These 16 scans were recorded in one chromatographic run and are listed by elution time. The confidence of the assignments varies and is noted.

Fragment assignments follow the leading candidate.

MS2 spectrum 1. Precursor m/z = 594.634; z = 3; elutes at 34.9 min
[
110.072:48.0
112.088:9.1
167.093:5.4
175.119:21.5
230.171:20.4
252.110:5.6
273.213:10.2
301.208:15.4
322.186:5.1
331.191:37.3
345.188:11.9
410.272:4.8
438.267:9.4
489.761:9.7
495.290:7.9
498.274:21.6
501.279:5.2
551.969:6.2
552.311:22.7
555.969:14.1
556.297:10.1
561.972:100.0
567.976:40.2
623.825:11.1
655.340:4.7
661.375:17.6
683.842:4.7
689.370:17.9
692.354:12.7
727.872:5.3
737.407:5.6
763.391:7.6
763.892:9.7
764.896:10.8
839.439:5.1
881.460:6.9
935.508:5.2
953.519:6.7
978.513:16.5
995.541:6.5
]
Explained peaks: 175.119 y1 | 301.208 b1 | 438.267 b2 | 495.290 b3 | 552.311 b4 | 689.370 b5 | 345.188 b5++ | 501.279 y5-H3PO4 | 995.541 y10-H3PO4 | 498.274 y10-H3PO4++ | 623.825 y13-H3PO4++ | 692.354 y14-H3PO4++ | 655.340 b12-H3PO4++ | 273.213 a1 | 410.272 a2 | 661.375 a5 | 561.972 p-H3PO4+++ | 252.110 int(HGG) | 110.072 immonium H | 112.088 immonium R-NH3 | 230.171 intact tag
Assignment: [TMT6plex]-AHGGHPGSPRGS[Phospho]LSR
Match probability: 50%
Runners-up: [TMT6plex]-AHGGHPGS[Phospho]PRGSLSR (confidence 40%); [TMT6plex]-AHGGHPGSPRGSLS[Phospho]R (confidence 10%)

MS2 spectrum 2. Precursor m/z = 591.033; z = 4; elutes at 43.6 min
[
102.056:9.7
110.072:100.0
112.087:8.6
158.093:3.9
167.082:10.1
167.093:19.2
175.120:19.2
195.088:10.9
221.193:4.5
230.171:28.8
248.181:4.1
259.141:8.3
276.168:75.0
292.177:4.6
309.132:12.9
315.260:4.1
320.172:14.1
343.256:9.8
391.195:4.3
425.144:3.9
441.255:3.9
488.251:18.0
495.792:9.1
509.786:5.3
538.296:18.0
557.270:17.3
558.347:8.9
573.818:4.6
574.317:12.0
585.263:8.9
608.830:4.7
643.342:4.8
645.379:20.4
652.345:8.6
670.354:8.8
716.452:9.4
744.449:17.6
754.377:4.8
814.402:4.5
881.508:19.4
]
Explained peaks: 175.120 y1 | 276.168 y2 | 391.195 y3 | 488.251 y4 | 343.256 b1 | 558.347 b3 | 645.379 b4 | 744.449 b5 | 881.508 b6 | 441.255 b6++ | 509.786 b7++ | 538.296 b8++ | 573.818 b9++ | 158.093 y1-NH3 | 259.141 y2-NH3 | 557.270 y5-H3PO4 | 670.354 y6-H3PO4 | 814.402 y8-H3PO4 | 315.260 a1 | 716.452 a5 | 167.093 int(HG-CO) | 195.088 int(HG) | 425.144 int(GSLS[Phospho]) | 102.056 immonium E | 110.072 immonium H | 112.087 immonium R-NH3 | 230.171 intact tag
Assignment: [TMT6plex]-LSQSVHHGASSEGSLS[Phospho]PDTR
Match probability: 99%

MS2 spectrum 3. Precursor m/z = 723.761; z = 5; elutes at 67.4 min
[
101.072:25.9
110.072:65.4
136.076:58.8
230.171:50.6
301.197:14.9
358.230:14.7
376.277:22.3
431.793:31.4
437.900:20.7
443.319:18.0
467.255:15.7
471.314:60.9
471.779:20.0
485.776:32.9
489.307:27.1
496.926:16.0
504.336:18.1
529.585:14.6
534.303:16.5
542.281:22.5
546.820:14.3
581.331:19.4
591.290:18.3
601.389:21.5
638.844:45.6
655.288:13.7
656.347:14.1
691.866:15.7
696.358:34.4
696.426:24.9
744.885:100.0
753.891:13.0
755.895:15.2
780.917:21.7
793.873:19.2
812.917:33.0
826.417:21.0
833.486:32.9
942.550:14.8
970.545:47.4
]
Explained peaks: 376.277 y1 | 431.793 y3++ | 489.307 y4++ | 546.820 y5++ | 793.873 y9++ | 529.585 y9+++ | 358.230 b2 | 471.314 b3 | 696.426 b5 | 833.486 b6 | 970.545 b7 | 485.776 b7++ | 534.303 b8++ | 656.347 b10++ | 437.900 b10+++ | 691.866 b11++ | 755.895 b12++ | 812.917 b13++ | 542.281 b13+++ | 581.331 y6-H3PO4++ | 638.844 y7-H3PO4++ | 696.358 y8-H3PO4++ | 744.885 y9-H3PO4++ | 826.417 y10-H3PO4++ | 443.319 a3 | 942.550 a7 | 655.288 int(PPM[Oxidation]AQN) | 101.072 immonium Q | 110.072 immonium H | 136.076 immonium Y | 230.171 intact tag
Assignment: [TMT6plex]-AGIPQHHPPM[Oxidation]AQNLQYPDDS[Phospho]DDEK[TMT6plex]K[TMT6plex]
Match probability: 99%

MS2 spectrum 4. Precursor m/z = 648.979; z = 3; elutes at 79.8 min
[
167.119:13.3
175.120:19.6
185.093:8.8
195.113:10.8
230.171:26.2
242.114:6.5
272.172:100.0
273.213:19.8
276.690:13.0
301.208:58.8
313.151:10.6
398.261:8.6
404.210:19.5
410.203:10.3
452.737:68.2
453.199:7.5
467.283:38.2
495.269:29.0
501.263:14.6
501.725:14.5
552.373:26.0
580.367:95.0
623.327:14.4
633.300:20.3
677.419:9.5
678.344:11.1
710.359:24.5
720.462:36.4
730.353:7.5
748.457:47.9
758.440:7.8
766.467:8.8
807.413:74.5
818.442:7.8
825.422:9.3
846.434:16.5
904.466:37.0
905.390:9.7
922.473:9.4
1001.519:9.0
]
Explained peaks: 175.120 y1 | 272.172 y2 | 905.390 y9 | 453.199 y9++ | 501.725 y10++ | 301.208 b1 | 398.261 b2 | 678.344 b4 | 846.434 b6 | 495.269 y5-H3PO4 | 623.327 y7-H3PO4 | 710.359 y8-H3PO4 | 807.413 y9-H3PO4 | 404.210 y9-H3PO4++ | 904.466 y10-H3PO4 | 452.737 y10-H3PO4++ | 1001.519 y11-H3PO4 | 501.263 y11-H3PO4++ | 467.283 b3-H3PO4 | 580.367 b4-H3PO4 | 677.419 b5-H3PO4 | 748.457 b6-H3PO4 | 273.213 a1 | 818.442 a6 | 167.119 int(PP-CO) | 185.093 int(PS) | 195.113 int(PP) | 242.114 int(PSG) | 313.151 int(PSGA) | 410.203 int(PPSGA) | 230.171 intact tag
Assignment: [TMT6plex]-APS[Phospho]LPAPPPSGAPGS[Phospho]PR
Match probability: 99%

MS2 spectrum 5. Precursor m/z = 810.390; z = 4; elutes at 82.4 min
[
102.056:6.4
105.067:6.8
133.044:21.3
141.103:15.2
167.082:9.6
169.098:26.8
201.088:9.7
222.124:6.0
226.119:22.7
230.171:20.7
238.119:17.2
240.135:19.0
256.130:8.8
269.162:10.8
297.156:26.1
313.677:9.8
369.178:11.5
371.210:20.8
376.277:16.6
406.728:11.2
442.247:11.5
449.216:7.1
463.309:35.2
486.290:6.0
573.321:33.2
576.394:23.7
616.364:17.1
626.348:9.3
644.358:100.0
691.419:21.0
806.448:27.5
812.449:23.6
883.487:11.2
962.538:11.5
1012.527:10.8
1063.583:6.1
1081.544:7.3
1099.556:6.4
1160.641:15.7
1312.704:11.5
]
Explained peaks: 376.277 y1 | 463.309 y2 | 576.394 y3 | 691.419 y4 | 806.448 y5 | 962.538 y7 | 1063.583 y8 | 1160.641 y9 | 486.290 b4 | 573.321 b5 | 644.358 b6 | 812.449 b8 | 883.487 b9 | 1012.527 b10 | 1099.556 b11 | 626.348 b6-H2O | 1081.544 b11-H2O | 616.364 a6 | 141.103 int(AP-CO) | 169.098 int(AP) | 201.088 int(AE) | 226.119 int(PAG) | 238.119 int(SAP-H2O) | 240.135 int(APA) | 256.130 int(SAP) | 297.156 int(APAG) | 369.178 int(PAAE) | 102.056 immonium E | 133.044 immonium C(cam) | 230.171 intact tag
Assignment: [TMT6plex]-AAGGSAPAAESC[Carbamidomethyl]PSAPAGAST[Phospho]PTGVDDLSK[TMT6plex]
Match probability: 45%
Runners-up: [TMT6plex]-AAGGSAPAAESC[Carbamidomethyl]PS[Phospho]APAGASTPTGVDDLSK[TMT6plex] (confidence 25%); [TMT6plex]-AAGGSAPAAESC[Carbamidomethyl]PSAPAGAS[Phospho]TPTGVDDLSK[TMT6plex] (confidence 25%)

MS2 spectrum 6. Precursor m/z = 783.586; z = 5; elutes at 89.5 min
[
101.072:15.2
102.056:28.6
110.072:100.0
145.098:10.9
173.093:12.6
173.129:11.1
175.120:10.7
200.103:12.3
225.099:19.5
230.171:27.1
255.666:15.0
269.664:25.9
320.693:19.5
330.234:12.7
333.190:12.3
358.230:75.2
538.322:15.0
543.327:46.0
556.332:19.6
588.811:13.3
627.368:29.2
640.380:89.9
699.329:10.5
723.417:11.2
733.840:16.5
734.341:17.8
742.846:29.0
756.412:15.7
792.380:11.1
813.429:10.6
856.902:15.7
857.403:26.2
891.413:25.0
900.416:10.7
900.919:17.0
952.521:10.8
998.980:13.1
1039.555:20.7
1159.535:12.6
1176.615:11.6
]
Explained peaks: 175.120 y1 | 333.190 y3 | 543.327 y5 | 640.380 y6 | 320.693 y6++ | 358.230 b1 | 556.332 b3 | 627.368 b4 | 756.412 b5 | 813.429 b6 | 699.329 b12++ | 742.846 b13++ | 792.380 b14++ | 856.902 b15++ | 900.416 b16++ | 723.417 y7-H3PO4 | 952.521 y10-H3PO4 | 1039.555 y11-H3PO4 | 1176.615 y12-H3PO4 | 588.811 y12-H3PO4++ | 538.322 b3-H2O | 733.840 b13-H2O++ | 891.413 b16-H2O++ | 998.980 b18-NH3++ | 330.234 a1 | 145.098 int(TA-CO) | 173.093 int(TA) | 200.103 int(AQ) | 225.099 int(HS) | 101.072 immonium Q | 102.056 immonium E | 110.072 immonium H | 230.171 intact tag | 734.341 b13-H2O++ iso1 | 857.403 b15++ iso1 | 900.919 b16++ iso1
Assignment: [TMT6plex]-QPTAEGSGSDTHSVESLTAQNLSLHSGTAT[Phospho]PPLTGR
Match probability: 95%

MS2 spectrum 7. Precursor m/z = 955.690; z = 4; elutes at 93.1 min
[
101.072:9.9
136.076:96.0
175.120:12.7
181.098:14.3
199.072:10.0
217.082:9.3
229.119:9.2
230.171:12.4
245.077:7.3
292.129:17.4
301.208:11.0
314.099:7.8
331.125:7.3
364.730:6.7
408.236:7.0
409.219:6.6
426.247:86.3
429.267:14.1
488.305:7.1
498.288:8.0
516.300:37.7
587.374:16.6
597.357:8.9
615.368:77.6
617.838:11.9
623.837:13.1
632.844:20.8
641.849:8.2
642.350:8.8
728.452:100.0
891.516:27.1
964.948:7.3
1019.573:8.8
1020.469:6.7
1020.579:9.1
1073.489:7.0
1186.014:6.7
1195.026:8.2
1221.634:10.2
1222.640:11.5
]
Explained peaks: 175.120 y1 | 426.247 y4 | 301.208 b1 | 429.267 b2 | 516.300 b3 | 615.368 b4 | 728.452 b5 | 891.516 b6 | 1019.573 b7 | 1221.634 b9 | 408.236 y4-H2O | 409.219 y4-NH3 | 632.844 y13-H3PO4++ | 498.288 b3-H2O | 597.357 b4-H2O | 488.305 a3 | 587.374 a4 | 199.072 int(ES-H2O) | 217.082 int(ES) | 229.119 int(DL) | 245.077 int(DE) | 292.129 int(YQ) | 331.125 int(QSD) | 101.072 immonium Q | 136.076 immonium Y | 230.171 intact tag | 1020.579 b7 iso1 | 1222.640 b9 iso1
Assignment: [TMT6plex]-AQSVLYQSDLDESESC[Carbamidomethyl]TAEDGATSRPLSS[Phospho]PPGR
Match probability: 60%
Runners-up: [TMT6plex]-AQSVLYQSDLDESESC[Carbamidomethyl]TAEDGATSRPLS[Phospho]SPPGR (confidence 10%); [TMT6plex]-AQSVLYQSDLDESESC[Carbamidomethyl]TAEDGATS[Phospho]RPLSSPPGR (confidence 5%)

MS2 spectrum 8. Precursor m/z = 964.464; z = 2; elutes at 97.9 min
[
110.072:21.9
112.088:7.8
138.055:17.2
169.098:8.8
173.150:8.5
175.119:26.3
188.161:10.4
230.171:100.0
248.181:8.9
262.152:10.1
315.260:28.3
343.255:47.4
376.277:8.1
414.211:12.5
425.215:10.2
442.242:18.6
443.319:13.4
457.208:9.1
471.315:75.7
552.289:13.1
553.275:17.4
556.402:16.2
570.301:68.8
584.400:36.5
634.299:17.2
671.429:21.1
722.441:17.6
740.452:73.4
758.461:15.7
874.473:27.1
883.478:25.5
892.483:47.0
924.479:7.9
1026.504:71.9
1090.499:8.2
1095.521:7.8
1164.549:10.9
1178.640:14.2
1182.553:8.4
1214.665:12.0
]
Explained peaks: 175.119 y1 | 262.152 y2 | 634.299 y5 | 1090.499 y9 | 343.255 b1 | 471.315 b2 | 584.400 b3 | 671.429 b4 | 442.242 y4-CH4SO | 570.301 y5-CH4SO | 1026.504 y9-CH4SO | 740.452 b5-H3PO4 | 315.260 a1 | 443.319 a2 | 556.402 a3 | 457.208 int(PPFD) | 112.088 immonium R-NH3 | 230.171 intact tag
Assignment: [TMT6plex]-LQISS[Phospho]PPFDQPM[Oxidation]SR
Match probability: 95%

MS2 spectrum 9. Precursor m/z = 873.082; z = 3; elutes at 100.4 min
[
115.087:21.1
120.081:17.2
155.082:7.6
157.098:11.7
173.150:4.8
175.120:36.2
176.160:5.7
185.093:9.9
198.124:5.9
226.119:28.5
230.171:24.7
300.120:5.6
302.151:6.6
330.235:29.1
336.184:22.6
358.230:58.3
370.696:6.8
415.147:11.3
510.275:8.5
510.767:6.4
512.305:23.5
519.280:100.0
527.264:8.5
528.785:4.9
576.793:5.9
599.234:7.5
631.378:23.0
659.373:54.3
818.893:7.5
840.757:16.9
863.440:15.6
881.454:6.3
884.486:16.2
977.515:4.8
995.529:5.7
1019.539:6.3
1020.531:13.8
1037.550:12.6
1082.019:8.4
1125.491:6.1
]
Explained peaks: 175.120 y1 | 336.184 y5++ | 358.230 b1 | 512.305 b3 | 659.373 b4 | 884.486 b6 | 370.696 y6-H3PO4++ | 1037.550 y9-H3PO4 | 519.280 y9-H3PO4++ | 576.793 y10-H3PO4++ | 330.235 a1 | 631.378 a4 | 155.082 int(PG) | 157.098 int(PS-CO) | 185.093 int(PS) | 198.124 int(PQ-CO) | 226.119 int(PQ) | 300.120 int(PSD) | 302.151 int(PGF) | 415.147 int(PSDD) | 527.264 int(PGFPQ) | 599.234 int(PSPSDD) | 120.081 immonium F | 230.171 intact tag
Assignment: [TMT6plex]-QPGFPQPSPSDDPSLS[Phospho]PRQDR
Match probability: 85%
Runners-up: [TMT6plex]-QPGFPQPSPSDDPS[Phospho]LSPRQDR (confidence 5%)

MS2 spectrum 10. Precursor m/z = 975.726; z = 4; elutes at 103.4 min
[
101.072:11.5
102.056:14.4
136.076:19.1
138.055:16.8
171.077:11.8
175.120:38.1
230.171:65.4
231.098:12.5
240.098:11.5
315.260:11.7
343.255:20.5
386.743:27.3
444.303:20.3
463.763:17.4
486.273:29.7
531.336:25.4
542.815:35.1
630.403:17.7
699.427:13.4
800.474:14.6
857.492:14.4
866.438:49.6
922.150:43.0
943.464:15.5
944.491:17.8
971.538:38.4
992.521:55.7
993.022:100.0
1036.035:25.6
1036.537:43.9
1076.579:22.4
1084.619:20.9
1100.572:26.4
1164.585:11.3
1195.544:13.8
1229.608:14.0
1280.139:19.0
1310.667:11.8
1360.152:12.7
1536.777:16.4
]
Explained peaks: 175.120 y1 | 866.438 y7 | 1076.579 y9 | 1310.667 y11 | 1536.777 y13 | 992.521 y17++ | 1036.035 y18++ | 1164.585 y20++ | 343.255 b1 | 444.303 b2 | 531.336 b3 | 630.403 b4 | 699.427 b5-H3PO4 | 800.474 b6-H3PO4 | 857.492 b7-H3PO4 | 971.538 b8-H3PO4 | 1084.619 b9-H3PO4 | 315.260 a1 | 231.098 int(TE) | 101.072 immonium Q | 102.056 immonium E | 136.076 immonium Y | 230.171 intact tag | 993.022 y17++ iso1 | 1036.537 y18++ iso1
Assignment: [TMT6plex]-ITSVS[Phospho]TGNLC[Carbamidomethyl]TEEQSPPPRPEAYPIPTQTYTR
Match probability: 80%
Runners-up: [TMT6plex]-ITSVST[Phospho]GNLC[Carbamidomethyl]TEEQSPPPRPEAYPIPTQTYTR (confidence 15%)

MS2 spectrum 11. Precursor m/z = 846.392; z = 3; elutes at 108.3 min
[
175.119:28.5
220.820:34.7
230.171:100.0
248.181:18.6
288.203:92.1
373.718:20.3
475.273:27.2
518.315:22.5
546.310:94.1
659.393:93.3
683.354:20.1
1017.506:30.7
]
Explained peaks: 175.119 y1 | 288.203 y2 | 475.273 b3 | 546.310 b4 | 659.393 b5 | 1017.506 b9-H3PO4 | 518.315 a4 | 230.171 intact tag
Assignment: [TMT6plex]-SASAISS[Phospho]DSISTSADNFSPDLR
Match probability: 25%
Runners-up: [TMT6plex]-SASAISSDSISTSADNFS[Phospho]PDLR (confidence 20%); [TMT6plex]-SASAISSDS[Phospho]ISTSADNFSPDLR (confidence 20%); [TMT6plex]-SASAISSDSISTS[Phospho]ADNFSPDLR (confidence 5%)

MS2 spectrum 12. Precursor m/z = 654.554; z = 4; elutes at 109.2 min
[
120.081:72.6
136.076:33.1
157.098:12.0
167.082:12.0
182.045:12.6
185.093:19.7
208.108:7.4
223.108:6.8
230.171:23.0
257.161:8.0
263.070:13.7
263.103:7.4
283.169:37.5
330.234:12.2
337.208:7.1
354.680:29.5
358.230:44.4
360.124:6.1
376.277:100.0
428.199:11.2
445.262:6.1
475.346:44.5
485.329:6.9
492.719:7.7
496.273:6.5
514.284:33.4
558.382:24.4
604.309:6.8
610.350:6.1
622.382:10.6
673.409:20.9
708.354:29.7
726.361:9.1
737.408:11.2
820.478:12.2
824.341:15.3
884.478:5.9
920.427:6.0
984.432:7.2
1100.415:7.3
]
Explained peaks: 376.277 y1 | 475.346 y2 | 622.382 y3 | 737.408 y4 | 884.478 y5 | 358.230 b2 | 445.262 b3 | 824.341 b6 | 1100.415 b8 | 558.382 y3-CH4SO | 673.409 y4-CH4SO | 820.478 y5-CH4SO | 514.284 b4-H3PO4 | 726.361 b6-H3PO4 | 330.234 a2 | 157.098 int(PS-CO) | 167.082 int(PS-H2O) | 185.093 int(PS) | 263.070 int(DM[Oxidation]) | 263.103 int(FD) | 360.124 int(PDM[Oxidation]) | 120.081 immonium F | 136.076 immonium Y | 230.171 intact tag
Assignment: [TMT6plex]-GASS[Phospho]PDM[Oxidation]EPSYGGGLFDM[Oxidation]VK[TMT6plex]
Match probability: 98%

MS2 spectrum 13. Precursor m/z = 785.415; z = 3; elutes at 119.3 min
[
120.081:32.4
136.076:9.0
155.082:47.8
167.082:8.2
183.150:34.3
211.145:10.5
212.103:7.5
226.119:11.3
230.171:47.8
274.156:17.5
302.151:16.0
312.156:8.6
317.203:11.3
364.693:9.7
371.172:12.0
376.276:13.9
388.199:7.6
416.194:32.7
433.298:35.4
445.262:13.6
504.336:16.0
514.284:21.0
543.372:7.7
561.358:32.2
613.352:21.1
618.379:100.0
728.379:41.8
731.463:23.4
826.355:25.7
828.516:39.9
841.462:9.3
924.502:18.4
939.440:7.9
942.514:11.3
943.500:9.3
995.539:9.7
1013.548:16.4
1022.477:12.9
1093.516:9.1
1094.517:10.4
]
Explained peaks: 376.276 y1 | 433.298 y2 | 504.336 y3 | 561.358 y4 | 618.379 y5 | 731.463 y6 | 828.516 y7 | 317.203 b1 | 445.262 b2 | 826.355 b5 | 939.440 b6 | 514.284 b3-H3PO4 | 613.352 b4-H3PO4 | 728.379 b5-H3PO4 | 841.462 b6-H3PO4 | 942.514 b7-H3PO4 | 1022.477 b7-H2O | 1013.548 b8-H3PO4 | 1093.516 b8-H2O | 155.082 int(PG) | 183.150 int(PL-CO) | 211.145 int(PL) | 212.103 int(NP) | 226.119 int(APG) | 302.151 int(PGF) | 416.194 int(PGFN) | 120.081 immonium F | 230.171 intact tag | 1094.517 b8-H2O iso1
Assignment: [TMT6plex]-SQS[Phospho]VDITAPGFNPLGGAGK[TMT6plex]
Match probability: 99%

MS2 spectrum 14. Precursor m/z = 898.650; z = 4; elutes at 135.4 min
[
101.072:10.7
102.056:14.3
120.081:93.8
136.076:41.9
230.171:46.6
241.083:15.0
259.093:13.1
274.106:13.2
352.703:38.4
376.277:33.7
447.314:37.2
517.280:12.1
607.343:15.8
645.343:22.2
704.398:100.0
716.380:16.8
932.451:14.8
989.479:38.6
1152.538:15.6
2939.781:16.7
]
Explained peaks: 376.277 y1 | 447.314 y2 | 607.343 y3 | 704.398 y4 | 352.703 y4++ | 517.280 b3 | 645.343 b4 | 716.380 b5 | 932.451 b7 | 989.479 b8 | 1152.538 b9 | 241.083 int(EE-H2O) | 259.093 int(EE) | 274.106 int(SEG) | 101.072 immonium Q | 102.056 immonium E | 120.081 immonium F | 136.076 immonium Y | 230.171 intact tag
Assignment: [TMT6plex]-EGTQASEGYFSQSQEEEFAQS[Phospho]EEPC[Carbamidomethyl]AK[TMT6plex]
Match probability: 40%
Runners-up: [TMT6plex]-EGTQASEGYFS[Phospho]QSQEEEFAQSEEPC[Carbamidomethyl]AK[TMT6plex] (confidence 25%); [TMT6plex]-EGTQASEGYFSQS[Phospho]QEEEFAQSEEPC[Carbamidomethyl]AK[TMT6plex] (confidence 25%)

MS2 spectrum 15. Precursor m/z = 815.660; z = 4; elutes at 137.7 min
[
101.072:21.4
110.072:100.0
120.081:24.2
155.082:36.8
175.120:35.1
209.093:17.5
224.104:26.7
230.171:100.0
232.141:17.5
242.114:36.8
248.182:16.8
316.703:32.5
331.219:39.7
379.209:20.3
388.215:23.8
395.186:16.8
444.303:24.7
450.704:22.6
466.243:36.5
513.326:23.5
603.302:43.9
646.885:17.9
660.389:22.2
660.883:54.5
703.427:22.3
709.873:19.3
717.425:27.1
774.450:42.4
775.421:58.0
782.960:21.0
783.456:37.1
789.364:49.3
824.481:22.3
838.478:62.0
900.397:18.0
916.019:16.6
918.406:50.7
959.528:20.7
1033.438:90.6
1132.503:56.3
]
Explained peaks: 175.120 y1 | 232.141 y2 | 379.209 y3 | 466.243 y4 | 603.302 y5 | 789.364 y7 | 395.186 y7++ | 918.406 y8 | 1033.438 y9 | 1132.503 y10 | 331.219 b1 | 444.303 b2 | 709.873 b8++ | 900.397 y8-H2O | 450.704 y8-H2O++ | 513.326 b3-H3PO4 | 660.389 b4-H3PO4 | 775.421 b5-H3PO4 | 660.883 b8-H3PO4++ | 717.425 b9-H3PO4++ | 774.450 b10-H3PO4++ | 838.478 b11-H3PO4++ | 155.082 int(PG) | 224.104 int(PGS-H2O) | 242.114 int(PGS) | 101.072 immonium Q | 110.072 immonium H | 120.081 immonium F | 230.171 intact tag
Assignment: [TMT6plex]-TLS[Phospho]FDTSK[TMT6plex]LNQPGSIVDEGEHSFGR
Match probability: 99%

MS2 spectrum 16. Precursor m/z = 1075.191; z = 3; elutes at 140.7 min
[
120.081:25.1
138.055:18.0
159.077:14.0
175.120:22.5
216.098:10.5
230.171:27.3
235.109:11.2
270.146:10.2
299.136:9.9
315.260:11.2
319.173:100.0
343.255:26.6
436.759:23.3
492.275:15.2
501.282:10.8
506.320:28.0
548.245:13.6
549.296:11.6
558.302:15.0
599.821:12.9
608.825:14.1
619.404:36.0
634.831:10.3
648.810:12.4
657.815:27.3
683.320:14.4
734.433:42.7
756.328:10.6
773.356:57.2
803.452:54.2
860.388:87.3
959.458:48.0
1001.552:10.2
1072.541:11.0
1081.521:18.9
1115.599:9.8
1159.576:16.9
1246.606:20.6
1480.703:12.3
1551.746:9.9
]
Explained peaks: 175.120 y1 | 319.173 y3 | 548.245 y6 | 773.356 y8 | 860.388 y9 | 959.458 y10 | 1072.541 y11 | 1159.576 y12 | 1246.606 y13 | 1480.703 y15 | 1551.746 y16 | 343.255 b1 | 506.320 b2 | 619.404 b3 | 734.433 b4 | 756.328 y8-NH3 | 803.452 b5-H3PO4 | 1001.552 b7-H3PO4 | 1081.521 b7-H2O | 1115.599 b8-H3PO4 | 315.260 a1 | 159.077 int(SA) | 216.098 int(TN) | 235.109 int(SF) | 120.081 immonium F | 230.171 intact tag
Assignment: [TMT6plex]-IYIDS[Phospho]PTNTSISAASFSSLVSPQGGDGSR
Match probability: 98%

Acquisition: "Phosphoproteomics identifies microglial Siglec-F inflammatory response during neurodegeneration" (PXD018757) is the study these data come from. Sample organism: Mus musculus. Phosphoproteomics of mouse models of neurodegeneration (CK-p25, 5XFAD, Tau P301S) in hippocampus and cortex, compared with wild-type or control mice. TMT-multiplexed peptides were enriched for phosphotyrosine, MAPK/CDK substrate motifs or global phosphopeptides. The sample: method: TMT labelled, phosphopeptide enrichment, LC-MS/MS. The proteins were cleaved with trypsin. Fragment ions were generated by HCD.